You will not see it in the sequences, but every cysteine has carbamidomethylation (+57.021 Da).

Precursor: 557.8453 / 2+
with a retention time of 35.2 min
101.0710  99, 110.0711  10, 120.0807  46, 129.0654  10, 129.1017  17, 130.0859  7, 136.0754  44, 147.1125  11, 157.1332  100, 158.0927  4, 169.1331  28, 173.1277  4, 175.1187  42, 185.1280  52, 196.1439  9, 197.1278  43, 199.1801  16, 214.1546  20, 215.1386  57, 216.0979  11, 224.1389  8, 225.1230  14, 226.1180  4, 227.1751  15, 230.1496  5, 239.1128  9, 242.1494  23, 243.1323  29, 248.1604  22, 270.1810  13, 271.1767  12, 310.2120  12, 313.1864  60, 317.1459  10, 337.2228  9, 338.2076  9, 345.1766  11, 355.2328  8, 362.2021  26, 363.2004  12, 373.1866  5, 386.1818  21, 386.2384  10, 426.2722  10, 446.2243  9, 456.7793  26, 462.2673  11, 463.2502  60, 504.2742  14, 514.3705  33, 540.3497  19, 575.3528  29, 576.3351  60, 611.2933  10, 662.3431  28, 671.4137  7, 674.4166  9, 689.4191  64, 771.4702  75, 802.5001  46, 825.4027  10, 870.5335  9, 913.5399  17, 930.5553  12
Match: ALQILLTNTK (very strong)
Mods: none; Precursor mass error: +0.3 ppm; Protein: Mevalonate kinase (MVK, Q03426); Position in protein: 229-238; Species: Homo sapiens; Measured neutral mass: 1113.676 Da; Stretches of unproven order: A1-L2
Explained peaks:
101.0710  99 = Q immonium, 110.0711  10 = unassigned, 120.0807  46 = unassigned, 129.0654  10 = unassigned, 129.1017  17 = y1-H2O, 130.0859  7 = y1-NH3, 136.0754  44 = unassigned, 147.1125  11 = y1, 157.1332  100 = a2, 158.0927  4 = unassigned, 169.1331  28 = unassigned, 173.1277  4 = unassigned, 175.1187  42 = unassigned, 185.1280  52 = b2, 196.1439  9 = unassigned, 197.1278  43 = unassigned, 199.1801  16 = unassigned, 214.1546  20 = unassigned, 215.1386  57 = unassigned, 216.0979  11 = unassigned, 224.1389  8 = unassigned, 225.1230  14 = unassigned, 226.1180  4 = unassigned, 227.1751  15 = unassigned, 230.1496  5 = y2-H2O, 239.1128  9 = unassigned, 242.1494  23 = unassigned, 243.1323  29 = unassigned, 248.1604  22 = y2, 270.1810  13 = unassigned, 271.1767  12 = unassigned, 310.2120  12 = unassigned, 313.1864  60 = b3, 317.1459  10 = internal TNT, 337.2228  9 = unassigned, 338.2076  9 = unassigned, 345.1766  11 = y3-NH3, 355.2328  8 = internal LQI, 362.2021  26 = y3, 363.2004  12 = unassigned, 373.1866  5 = unassigned, 386.1818  21 = unassigned, 386.2384  10 = unassigned, 426.2722  10 = b4, 446.2243  9 = y4-NH3, 456.7793  26 = y8-H2O 2+, 462.2673  11 = unassigned, 463.2502  60 = y4, 504.2742  14 = unassigned, 514.3705  33 = unassigned, 540.3497  19 = unassigned, 575.3528  29 = unassigned, 576.3351  60 = y5, 611.2933  10 = unassigned, 662.3431  28 = unassigned, 671.4137  7 = y6-H2O, 674.4166  9 = unassigned, 689.4191  64 = y6, 771.4702  75 = unassigned, 802.5001  46 = y7, 825.4027  10 = unassigned, 870.5335  9 = unassigned, 913.5399  17 = y8-NH3, 930.5553  12 = y8

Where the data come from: Material from Homo sapiens was analysed. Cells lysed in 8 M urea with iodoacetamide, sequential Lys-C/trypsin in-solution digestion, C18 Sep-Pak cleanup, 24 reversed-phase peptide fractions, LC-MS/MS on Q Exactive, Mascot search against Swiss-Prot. Sample details: run type: fraction series; strain: MHCC97H; material: cells; health: hepatocellular carcinoma; method: Q Exactive, data-dependent LC-MS/MS. The technique used to fragment the peptides was HCD.